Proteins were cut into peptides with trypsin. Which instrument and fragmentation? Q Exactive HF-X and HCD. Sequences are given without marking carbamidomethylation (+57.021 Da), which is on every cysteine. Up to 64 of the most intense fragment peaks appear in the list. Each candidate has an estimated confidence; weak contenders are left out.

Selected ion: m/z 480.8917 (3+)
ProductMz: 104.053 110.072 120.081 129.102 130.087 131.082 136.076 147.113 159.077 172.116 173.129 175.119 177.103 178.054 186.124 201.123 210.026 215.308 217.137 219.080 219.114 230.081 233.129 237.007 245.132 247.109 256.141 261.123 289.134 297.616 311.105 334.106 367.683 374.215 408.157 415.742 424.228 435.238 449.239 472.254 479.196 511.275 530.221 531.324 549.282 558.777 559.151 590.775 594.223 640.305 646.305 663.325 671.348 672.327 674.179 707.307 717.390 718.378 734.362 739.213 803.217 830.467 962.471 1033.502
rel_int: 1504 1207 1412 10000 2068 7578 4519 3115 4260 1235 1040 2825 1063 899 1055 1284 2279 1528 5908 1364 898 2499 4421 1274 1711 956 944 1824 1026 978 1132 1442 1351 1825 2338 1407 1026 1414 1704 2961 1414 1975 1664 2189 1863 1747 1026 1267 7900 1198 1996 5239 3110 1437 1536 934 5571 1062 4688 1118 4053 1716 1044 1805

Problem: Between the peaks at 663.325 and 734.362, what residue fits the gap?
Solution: It works out to 71.037, which fits alanine (A) (residue mass 71.037).

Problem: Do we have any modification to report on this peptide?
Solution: The answer is yes: oxidation on M3.

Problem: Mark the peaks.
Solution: 147.113 y(1); 435.238 y(3); 549.282 y(4); 663.325 y(5); 734.362 y(6); 367.683 y(6)^2; 424.228 y(7)^2; 962.471 y(8); 1033.502 y(9); 590.775 y(10)^2; 261.123 b(2); 408.157 b(3); 479.196 b(4); 594.223 b(5); 707.307 b(6); 129.102 y(1)-H2O; 130.087 y(1)-NH3; 558.777 y(10)-CH4SO^2; 530.221 b(5)-CH4SO; 233.129 a(2); 334.106 internal-M(ox)AD; 104.053 Imm-M; 136.076 Imm-Y

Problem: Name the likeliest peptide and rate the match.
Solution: PYM(ox)ADIANNCKK
Confidence: near certain, 99%